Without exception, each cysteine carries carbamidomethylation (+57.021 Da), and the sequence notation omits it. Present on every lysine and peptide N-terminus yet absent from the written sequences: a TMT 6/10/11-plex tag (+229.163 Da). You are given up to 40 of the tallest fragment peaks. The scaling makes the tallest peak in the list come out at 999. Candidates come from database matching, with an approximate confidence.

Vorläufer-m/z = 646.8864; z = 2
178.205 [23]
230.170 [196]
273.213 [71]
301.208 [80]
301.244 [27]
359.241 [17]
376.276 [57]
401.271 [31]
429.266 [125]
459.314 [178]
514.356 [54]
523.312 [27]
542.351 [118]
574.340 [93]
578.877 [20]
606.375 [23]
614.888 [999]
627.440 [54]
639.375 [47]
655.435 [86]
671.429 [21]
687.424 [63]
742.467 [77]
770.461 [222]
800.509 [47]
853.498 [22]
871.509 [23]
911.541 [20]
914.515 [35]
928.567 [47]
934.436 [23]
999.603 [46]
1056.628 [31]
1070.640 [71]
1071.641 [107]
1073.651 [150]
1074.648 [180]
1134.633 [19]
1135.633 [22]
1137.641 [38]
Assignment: AQLIDM[+15.9949]K
P(correct): 0.99
Elemental formula: C51[13C]8H103N11[15N]2O16S; Calculated mass: 1291.7576 Da; Precursor mass error: +0.5 ppm; Intensity explained: 74%; Organism: Mus musculus; Precursor neutral mass: 1291.758 Da; Residues the ladder does not order: none
Ions assigned:
- y1, 376.28
- y2, 523.31
- b1, 301.21
- b2, 429.27
- b3, 542.35
- b4, 655.44
- b5, 770.46
- y2-CH4SO, 459.31
- y3-CH4SO, 574.34
- y4-CH4SO, 687.42
- y5-CH4SO, 800.51
- y6-CH4SO, 928.57
- b6-CH4SO, 853.50
- a1, 273.21
- a2, 401.27
- a3, 514.36
- a4, 627.44
- a5, 742.47
- precursor-CH4SO 2+, 614.89
- cleaved tag, 230.17

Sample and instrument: This one is from Mus musculus. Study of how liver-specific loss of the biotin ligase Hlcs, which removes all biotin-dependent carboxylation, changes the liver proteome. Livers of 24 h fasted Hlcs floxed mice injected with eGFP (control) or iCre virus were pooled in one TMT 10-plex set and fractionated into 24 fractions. Sample details: run type: fraction series; material: liver; genotype: Hlcs floxed; time: 24 h fasted; tmt mix: eGFP-injected control and iCre-injected Hlcs liver knockout; fraction: 6. enzyme=trypsin. Fragmentation by HCD; spectra measured on Orbitrap Fusion Lumos.